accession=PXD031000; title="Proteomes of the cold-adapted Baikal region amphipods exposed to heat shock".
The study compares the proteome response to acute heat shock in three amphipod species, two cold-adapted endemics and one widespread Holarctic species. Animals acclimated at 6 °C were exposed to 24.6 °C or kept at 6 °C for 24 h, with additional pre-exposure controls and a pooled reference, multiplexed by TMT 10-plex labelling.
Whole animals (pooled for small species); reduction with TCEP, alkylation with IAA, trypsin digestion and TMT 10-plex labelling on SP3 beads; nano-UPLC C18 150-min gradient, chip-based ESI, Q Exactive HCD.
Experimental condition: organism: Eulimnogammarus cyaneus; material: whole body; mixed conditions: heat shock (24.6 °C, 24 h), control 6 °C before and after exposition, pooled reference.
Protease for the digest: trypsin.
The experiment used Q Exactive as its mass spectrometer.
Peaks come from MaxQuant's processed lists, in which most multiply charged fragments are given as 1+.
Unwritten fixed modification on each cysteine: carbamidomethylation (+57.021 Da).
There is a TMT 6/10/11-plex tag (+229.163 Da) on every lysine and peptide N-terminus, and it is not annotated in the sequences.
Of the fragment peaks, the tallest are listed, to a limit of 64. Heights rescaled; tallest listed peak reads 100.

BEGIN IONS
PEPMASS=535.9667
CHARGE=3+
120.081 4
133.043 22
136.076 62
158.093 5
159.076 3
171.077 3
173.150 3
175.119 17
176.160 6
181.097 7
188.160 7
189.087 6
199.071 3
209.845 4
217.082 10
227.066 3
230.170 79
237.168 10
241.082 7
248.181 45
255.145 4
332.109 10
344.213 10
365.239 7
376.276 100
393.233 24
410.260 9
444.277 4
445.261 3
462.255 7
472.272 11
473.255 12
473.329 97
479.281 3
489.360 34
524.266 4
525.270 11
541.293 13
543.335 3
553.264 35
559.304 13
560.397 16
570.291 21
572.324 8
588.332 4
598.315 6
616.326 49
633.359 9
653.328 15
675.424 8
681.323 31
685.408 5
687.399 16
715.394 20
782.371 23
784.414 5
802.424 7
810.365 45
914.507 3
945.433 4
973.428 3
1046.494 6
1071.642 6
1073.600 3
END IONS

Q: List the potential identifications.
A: NQSGVSEDALK - 99%

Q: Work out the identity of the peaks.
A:
ion	m/z
whole tag	230.17
SED internal	332.11
b1	344.21
y1	376.28
a2	444.28
b2	472.27
y2	489.36
b3-H2O	541.29
b3	559.30
y3	560.40
a4	588.33
b4-H2O	598.32
b4	616.33
y4	675.42
a5	687.40
b5	715.39
b6-H2O	784.41
b6	802.42
b8	1046.49

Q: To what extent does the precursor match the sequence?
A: From the calculated m/z, 535.9665, an error of +0.5 ppm follows.